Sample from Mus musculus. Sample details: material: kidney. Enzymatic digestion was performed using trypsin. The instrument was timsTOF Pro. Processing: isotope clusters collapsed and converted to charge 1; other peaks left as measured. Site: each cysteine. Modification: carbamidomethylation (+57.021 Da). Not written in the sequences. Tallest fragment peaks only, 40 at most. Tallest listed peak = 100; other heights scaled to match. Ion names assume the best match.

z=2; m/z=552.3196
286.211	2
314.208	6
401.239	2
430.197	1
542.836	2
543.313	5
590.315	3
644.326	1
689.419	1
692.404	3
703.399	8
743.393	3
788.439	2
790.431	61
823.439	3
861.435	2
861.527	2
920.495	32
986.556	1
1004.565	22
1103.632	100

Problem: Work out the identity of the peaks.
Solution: y5 (590.315), y6 (703.399), y7 (790.431), y8 (1004.565), b2 (314.208), b3 (401.239), b6 (743.393), y8-H2O (986.556), a2 (286.211), parent-H2O²⁺ (543.313), parent (1103.632), SLND internal (430.197)

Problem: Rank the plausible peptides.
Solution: {"VK[hydroxyisobutyryl]SLNDITK": "probable"}

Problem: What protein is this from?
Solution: ATP synthase peripheral stalk subunit OSCP, mitochondrial (Atp5po, Q9DB20), residues 89 to 97.